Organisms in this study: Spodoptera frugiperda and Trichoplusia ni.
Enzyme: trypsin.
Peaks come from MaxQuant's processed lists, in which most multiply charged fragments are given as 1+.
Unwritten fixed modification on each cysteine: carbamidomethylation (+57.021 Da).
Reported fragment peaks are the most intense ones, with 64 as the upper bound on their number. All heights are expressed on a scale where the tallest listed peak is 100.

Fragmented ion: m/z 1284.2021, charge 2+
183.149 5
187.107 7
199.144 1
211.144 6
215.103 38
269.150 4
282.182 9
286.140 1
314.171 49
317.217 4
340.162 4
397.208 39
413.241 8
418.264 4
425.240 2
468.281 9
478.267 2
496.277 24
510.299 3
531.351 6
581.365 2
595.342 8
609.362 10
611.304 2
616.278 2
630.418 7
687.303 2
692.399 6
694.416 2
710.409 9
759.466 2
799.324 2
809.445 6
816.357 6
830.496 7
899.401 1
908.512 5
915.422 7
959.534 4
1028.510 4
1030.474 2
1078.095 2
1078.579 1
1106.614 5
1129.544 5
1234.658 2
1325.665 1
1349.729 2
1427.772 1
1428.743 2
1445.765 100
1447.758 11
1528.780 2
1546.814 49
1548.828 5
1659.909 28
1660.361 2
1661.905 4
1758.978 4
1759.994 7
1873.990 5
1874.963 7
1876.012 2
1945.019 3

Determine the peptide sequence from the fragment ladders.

A neutral mass of 2566.390 Da follows from the precursor at m/z 1284.2021 with charge 2+.

y ladder, read from the C-terminal end, beginning with water plus a proton (19.018):
y ion 317.217: +298.199 = an unassigned stretch
y ion 418.264: +101.047 = T
y ion 531.351: +113.087 = L/I
y ion 630.418: +99.067 = V
y ion 759.466: +129.048 = E
y ion 830.496: +71.030 = A
y ion 959.534: +129.038 = E
y ion 1106.614: +147.080 = F
y ion 1234.658: +128.044 = Q
y ion 1445.765: +211.107 = a mass that would fit N + P
y ion 1546.814: +101.049 = T
y ion 1659.909: +113.095 = L/I
y ion 1758.978: +99.069 = V
y ion 1873.990: +115.012 = D
y ion 1945.019: +71.029 = A
Subtracting the last y ion from MH+: 622.38 = an unassigned stretch

b ions: N-terminus first, starting mass one proton (1.007):
b2 215.103: +214.096 = a mass that would fit D + V
b3 314.171: +99.068 = V
b4 413.241: +99.070 = V
b5 510.299: +97.058 = P
b7 694.416: +184.117 = a mass that would fit A + L/I
b8 809.445: +115.029 = D
b9 908.512: +99.067 = V

From b 510.299, y 1945.019 and the neutral mass: 113.09 = L/I

That gives [gap 214.096]VVPLADVLT[gap 211.107]QFEAEVLT[gap 298.199]; these steps do not settle the rest. Mass does not tell L from I, so L stands for either.

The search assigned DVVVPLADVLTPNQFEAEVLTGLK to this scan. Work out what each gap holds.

The gap of 214.096 is DV, calculated 214.095.
The gap of 211.107 is PN, calculated 211.096.
The gap of 298.199 is GLK, calculated 298.200.
Total: 2566.389 Da calculated, 2566.390 Da from the precursor.

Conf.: 0.99
Explained peaks: 317.217: y3, 418.264: y4, 531.351: y5, 630.418: y6, 759.466: y7, 830.496: y8, 959.534: y9, 1106.614: y10, 1234.658: y11, 1445.765: y13, 1546.814: y14, 1659.909: y15, 1758.978: y16, 1873.990: y17, 1945.019: y18, 1078.095: y20 2+, 215.103: b2, 314.171: b3, 413.241: b4, 510.299: b5, 694.416: b7, 809.445: b8, 908.512: b9, 1427.772: y13-H2O, 1428.743: y13-NH3, 1528.780: y14-H2O, 187.107: a2, 183.149: int. PL-CO, 199.144: int. VV, 211.144: int. PL, 282.182: int. PLA, 286.140: int. ADV, 340.162: int. PNQ, 397.208: int. PLAD, 496.277: int. PLADV, 609.362: int. PLADVL, 616.278: int. PNQFE, 1759.994: y16 isotope